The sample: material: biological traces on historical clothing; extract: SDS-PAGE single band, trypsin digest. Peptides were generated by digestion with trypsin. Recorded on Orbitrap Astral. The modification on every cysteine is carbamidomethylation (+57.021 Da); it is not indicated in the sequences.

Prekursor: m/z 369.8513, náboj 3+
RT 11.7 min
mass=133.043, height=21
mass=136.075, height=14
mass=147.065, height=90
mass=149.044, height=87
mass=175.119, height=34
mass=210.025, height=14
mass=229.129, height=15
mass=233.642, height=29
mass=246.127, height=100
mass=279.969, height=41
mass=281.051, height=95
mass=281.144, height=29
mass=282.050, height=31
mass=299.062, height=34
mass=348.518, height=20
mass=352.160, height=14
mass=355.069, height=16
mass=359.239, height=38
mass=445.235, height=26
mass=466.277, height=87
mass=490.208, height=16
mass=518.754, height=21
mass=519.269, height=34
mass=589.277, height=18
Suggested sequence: AM(ox)RDVCIAR (99%)
Modified residues: oxidation on M2
Chemical formula: C43H78N16O14S2
Monoisotopic mass: 1106.5325 Da
Intensity explained: 26%
Cleavages seen: 6 of 8
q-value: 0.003
Measured neutral mass: 1106.532 Da
Residues whose order the peaks leave open: R3-D4, I7-A8
Identified fragments: {"175.12": "y1", "359.24": "y3", "519.27": "y4", "445.24": "y7++", "518.75": "y8++", "490.21": "b4", "589.28": "b5", "229.13": "y2-NH3", "348.52": "prec-CH4SO+++", "133.04": "immonium C(cam)"}